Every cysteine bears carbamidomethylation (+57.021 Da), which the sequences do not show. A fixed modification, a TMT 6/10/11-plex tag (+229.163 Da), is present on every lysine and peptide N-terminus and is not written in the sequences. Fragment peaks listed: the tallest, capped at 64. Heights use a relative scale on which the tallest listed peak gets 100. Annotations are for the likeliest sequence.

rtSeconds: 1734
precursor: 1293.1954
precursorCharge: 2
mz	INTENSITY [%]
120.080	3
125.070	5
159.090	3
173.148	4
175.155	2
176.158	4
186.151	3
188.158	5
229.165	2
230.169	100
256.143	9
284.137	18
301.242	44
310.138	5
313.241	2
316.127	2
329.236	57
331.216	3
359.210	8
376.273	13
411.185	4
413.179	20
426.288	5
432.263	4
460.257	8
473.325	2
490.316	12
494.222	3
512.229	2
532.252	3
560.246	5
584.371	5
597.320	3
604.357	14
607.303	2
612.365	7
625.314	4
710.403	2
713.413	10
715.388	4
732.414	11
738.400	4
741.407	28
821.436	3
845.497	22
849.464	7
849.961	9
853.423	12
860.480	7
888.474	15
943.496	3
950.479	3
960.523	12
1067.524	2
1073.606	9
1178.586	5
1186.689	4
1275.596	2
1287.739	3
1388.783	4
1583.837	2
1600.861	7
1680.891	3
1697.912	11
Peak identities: y1 +K = 376.273 | y2 +N = 490.316 | y3 +N = 604.357 | y4 +Q = 732.414 | y5 +L = 845.497 | y6 +D = 960.523 | y7 +L = 1073.606 | y8 +L = 1186.689 | y9 +T = 1287.739 | y10 +T = 1388.783 | y12 +PD = 1600.861 | y13 +P = 1697.912 | y13^2+ = 849.464 | b1 +V = 329.236 | b2 +P = 426.288 | b3 +W = 612.365 | b4 +E = 741.407 | b5 +F = 888.474 | y4-NH3 = 715.388 | y6-NH3 = 943.496 | y12-NH3 = 1583.837 | y13-NH3 = 1680.891 | a1 = 301.242 | a3 = 584.371 | a4 = 713.413 | a5 = 860.480 | int(PW-CO) = 256.143 | int(PW) = 284.137 | int(PPD) = 310.138 | int(WE) = 316.127 | int(PPDT) = 411.185 | int(PWE) = 413.179 | int(PPDTT) = 512.229 | int(PWEF) = 560.246 | int(PPDTTL) = 625.314 | imm(F) = 120.080 | imm(W) = 159.090 | whole tag = 230.169 | y13^2+ isotope = 849.961
Possible identities:
#1 VPWEFPPDTTLLDLQNNK: 99%
PTMs: only the fixed ones | Molecular formula: C114[13C]8H187N25[15N]2O34 | Calculated monoisotopic mass: 2584.3943 Da | Mass error: -7.0 ppm | Bonds covered: 16 of 17 | Measured neutral mass: 2584.376 Da

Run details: Proteins were cut into peptides with trypsin. Fragmentation was done with HCD.